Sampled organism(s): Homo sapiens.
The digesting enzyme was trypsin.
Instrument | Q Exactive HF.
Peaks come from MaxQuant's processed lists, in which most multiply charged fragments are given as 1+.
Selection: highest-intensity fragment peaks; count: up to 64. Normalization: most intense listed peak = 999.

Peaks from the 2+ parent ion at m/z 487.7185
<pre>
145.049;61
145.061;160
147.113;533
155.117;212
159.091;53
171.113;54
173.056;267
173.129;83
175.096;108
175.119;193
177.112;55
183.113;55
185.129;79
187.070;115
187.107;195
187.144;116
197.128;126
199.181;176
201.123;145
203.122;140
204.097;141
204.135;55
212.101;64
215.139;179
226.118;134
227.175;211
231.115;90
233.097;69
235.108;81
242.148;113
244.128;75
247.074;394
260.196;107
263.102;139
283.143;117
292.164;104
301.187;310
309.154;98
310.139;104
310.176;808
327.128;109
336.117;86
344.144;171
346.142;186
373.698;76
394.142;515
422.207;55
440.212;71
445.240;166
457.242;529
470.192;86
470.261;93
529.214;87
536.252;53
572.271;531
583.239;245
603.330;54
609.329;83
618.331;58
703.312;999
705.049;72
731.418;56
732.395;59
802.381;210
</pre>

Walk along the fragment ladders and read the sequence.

From precursor m/z 487.7185 and charge 2+, the neutral mass comes to 973.422 Da.

y ladder (C-terminus first), start = water + proton (19.018):
y1 147.113: +128.095 = K
y2 310.176: +163.063 = Y
y3 457.242: +147.066 = F
y4 572.271: +115.029 = D
y5 703.312: +131.041 = M
y6 802.381: +99.069 = V
From: last y ion; to: whole peptide (MH+); difference: 172.05 = a gap, perhaps D + G

So far the sequence reads [172.05]VMDFYK, with masses in place of the unread parts.

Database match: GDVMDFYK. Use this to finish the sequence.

The gap of 172.05 is GD, calculated 172.048.
The peptide's calculated mass is 973.422 Da.

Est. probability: 99%
Fragment ions:
a_2+	145.061
y_1+	147.113
b_2+	173.056
a_3+	244.128
y_2-H2O+	292.164
y_2+	310.176
internal DVM	346.142
internal MDF	394.142
y_3+	457.242
y_4+	572.271
y_5+	703.312
y_6+	802.381